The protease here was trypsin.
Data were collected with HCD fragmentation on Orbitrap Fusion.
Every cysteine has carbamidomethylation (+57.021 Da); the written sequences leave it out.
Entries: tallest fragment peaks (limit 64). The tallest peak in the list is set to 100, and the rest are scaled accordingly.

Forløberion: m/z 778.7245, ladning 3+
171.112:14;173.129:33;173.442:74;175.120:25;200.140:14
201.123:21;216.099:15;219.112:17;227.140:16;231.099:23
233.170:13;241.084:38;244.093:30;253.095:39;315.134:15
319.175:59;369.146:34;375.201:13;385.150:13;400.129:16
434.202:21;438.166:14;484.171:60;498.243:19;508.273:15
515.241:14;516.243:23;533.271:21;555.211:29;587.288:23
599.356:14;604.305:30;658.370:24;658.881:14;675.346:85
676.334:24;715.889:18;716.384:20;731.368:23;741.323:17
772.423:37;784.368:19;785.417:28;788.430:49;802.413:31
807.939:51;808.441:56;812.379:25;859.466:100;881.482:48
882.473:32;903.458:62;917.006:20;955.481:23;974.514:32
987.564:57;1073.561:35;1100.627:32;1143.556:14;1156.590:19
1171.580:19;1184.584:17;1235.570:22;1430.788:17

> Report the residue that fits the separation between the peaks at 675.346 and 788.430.
It works out to 113.084, which fits leucine or isoleucine (L/I) (residue mass 113.084).

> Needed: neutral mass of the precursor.
Computed: 2333.152 Da. Method: (m/z − 1.00728) × 3.

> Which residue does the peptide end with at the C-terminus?
It is arginine (R).

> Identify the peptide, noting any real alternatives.
1) EEQDAFALDSQLKAIAAVDSGR (99%)

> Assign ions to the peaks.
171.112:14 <AV internal>;173.129:33 <n/a>;173.442:74 <n/a>;175.120:25 <y1>;200.140:14 <KA internal>
201.123:21 <n/a>;216.099:15 <SQ internal>;219.112:17 <AF internal>;227.140:16 <n/a>;231.099:23 <a2>
233.170:13 <n/a>;241.084:38 <b2-H2O>;244.093:30 <QD internal>;253.095:39 <n/a>;315.134:15 <n/a>
319.175:59 <y3>;369.146:34 <b3-H2O>;375.201:13 <n/a>;385.150:13 <n/a>;400.129:16 <n/a>
434.202:21 <y4>;438.166:14 <n/a>;484.171:60 <b4-H2O>;498.243:19 <n/a>;508.273:15 <n/a>
515.241:14 <n/a>;516.243:23 <y5-NH3>;533.271:21 <y5>;555.211:29 <b5-H2O>;587.288:23 <y6-NH3>
599.356:14 <n/a>;604.305:30 <y6>;658.370:24 <y13++>;658.881:14 <n/a>;675.346:85 <y7>
676.334:24 <n/a>;715.889:18 <y14++>;716.384:20 <y14++ iso1>;731.368:23 <n/a>;741.323:17 <n/a>
772.423:37 <y15++>;784.368:19 <n/a>;785.417:28 <n/a>;788.430:49 <y8>;802.413:31 <n/a>
807.939:51 <y16++>;808.441:56 <y16++ iso1>;812.379:25 <n/a>;859.466:100 <y9>;881.482:48 <y17++>
882.473:32 <n/a>;903.458:62 <n/a>;917.006:20 <y18++>;955.481:23 <n/a>;974.514:32 <y19++>
987.564:57 <y10>;1073.561:35 <n/a>;1100.627:32 <n/a>;1143.556:14 <n/a>;1156.590:19 <n/a>
1171.580:19 <n/a>;1184.584:17 <n/a>;1235.570:22 <n/a>;1430.788:17 <y14>